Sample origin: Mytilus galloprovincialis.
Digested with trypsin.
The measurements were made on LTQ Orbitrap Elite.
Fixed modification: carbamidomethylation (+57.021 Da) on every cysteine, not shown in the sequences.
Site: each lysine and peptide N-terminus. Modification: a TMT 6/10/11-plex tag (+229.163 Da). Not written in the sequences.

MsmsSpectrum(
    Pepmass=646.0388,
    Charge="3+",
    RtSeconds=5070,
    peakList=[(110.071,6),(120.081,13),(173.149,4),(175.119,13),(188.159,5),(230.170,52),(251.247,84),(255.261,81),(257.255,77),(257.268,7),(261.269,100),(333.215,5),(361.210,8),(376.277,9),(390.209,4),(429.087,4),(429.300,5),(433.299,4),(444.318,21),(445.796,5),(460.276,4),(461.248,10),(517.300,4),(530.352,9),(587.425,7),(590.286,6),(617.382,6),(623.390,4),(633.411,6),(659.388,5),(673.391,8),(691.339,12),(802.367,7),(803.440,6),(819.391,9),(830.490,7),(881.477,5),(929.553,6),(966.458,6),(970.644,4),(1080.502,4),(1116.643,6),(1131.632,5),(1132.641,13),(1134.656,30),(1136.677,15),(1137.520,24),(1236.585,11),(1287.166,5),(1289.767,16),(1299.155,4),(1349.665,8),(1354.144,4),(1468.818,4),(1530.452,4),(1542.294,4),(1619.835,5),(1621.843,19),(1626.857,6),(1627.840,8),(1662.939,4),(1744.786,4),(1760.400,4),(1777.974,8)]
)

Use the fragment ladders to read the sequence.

The precursor has m/z 646.0388 and charge 3+, which gives a neutral mass of 1935.095 Da.

With water plus a proton (19.018) as the starting point, the y ladder from the C-terminus reads:
y1 175.119: +156.101 = R
y3 390.209: +215.090 = a gap, perhaps N + T, or Q + S
y4 461.248: +71.039 = A
y5 590.286: +129.038 = E
y6 691.339: +101.053 = T
y7 819.391: +128.052 = Q
y8 966.458: +147.067 = F
y9 1080.502: +114.044 = N
y10 1137.520: +57.018 = G
y11 1236.585: +99.065 = V
y12 1349.665: +113.080 = L/I
MH+ minus the last y ion: 586.44 = K(+229.16) with the terminal +229.16

Take a proton (1.007) as the start and read the b series from the N-terminus:
b1 587.425: +586.418 = K(+229.16) with the terminal +229.16
b? 970.644: +383.219 = residues not identified by this step

Reading, N- to C-terminus: KLVGNFQTEA[gap 215.090]R (unresolved stretches are given as masses). Any L could be I.

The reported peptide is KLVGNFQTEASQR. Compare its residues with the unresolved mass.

The gap of 215.090 is SQ, calculated 215.091.
Its calculated mass is 1935.094 Da, and the precursor gives 1935.095.

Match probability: 99%
Interpreted peaks:
175.119 y(1)
390.209 y(3)
461.248 y(4)
590.286 y(5)
691.339 y(6)
819.391 y(7)
966.458 y(8)
1080.502 y(9)
1137.520 y(10)
1236.585 y(11)
1349.665 y(12)
587.425 b(1)
970.644 b(5)
623.390 b(7)^2
802.367 y(7)-NH3
120.081 imm F
230.170 whole tag
Probable second peptide in the scan: MVGGVSPGK [z=2] - y(1) 376.277, b(2) 460.276, b(3) 517.300, y(3) 530.352, y(4) 617.382, b(5) 673.391, y(7) 830.490, y(8) 929.553